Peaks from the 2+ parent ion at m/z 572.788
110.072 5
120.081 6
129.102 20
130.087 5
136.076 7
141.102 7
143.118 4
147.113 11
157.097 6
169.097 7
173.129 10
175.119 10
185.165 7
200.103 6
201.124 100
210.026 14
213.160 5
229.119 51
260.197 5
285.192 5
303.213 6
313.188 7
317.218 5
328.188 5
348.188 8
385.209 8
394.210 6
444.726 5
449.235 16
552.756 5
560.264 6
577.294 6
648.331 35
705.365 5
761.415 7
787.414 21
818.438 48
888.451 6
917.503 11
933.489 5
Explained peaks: {"129.102": "y1-18", "130.087": "y1-17", "147.113": "y1", "201.124": "a2", "229.119": "b2", "260.197": "y2", "317.218": "y3", "394.210": "y7^2", "787.414": "y7"}
Putative peptide: DIEPNC(cam)VGLK - 0.99
Molecular formula: C48H81N13O17S | Explained intensity: 44% | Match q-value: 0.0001 | From protein: L-2-hydroxyglutarate dehydrogenase, mitochondrial (DPMN_087050, A0A9D4KSA3) | Protein positions: 169-178 | Precursor neutral mass: 1143.561 Da | Residues whose order the peaks leave open: D1-I2, P4-V7

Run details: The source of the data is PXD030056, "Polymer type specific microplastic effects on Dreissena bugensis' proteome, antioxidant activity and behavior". The biological material was derived from Dreissena rostriformis bugensis. Sample details: material: digestive gland. Digestion of the proteins employed trypsin. Acquisition was done on Q Exactive HF-X.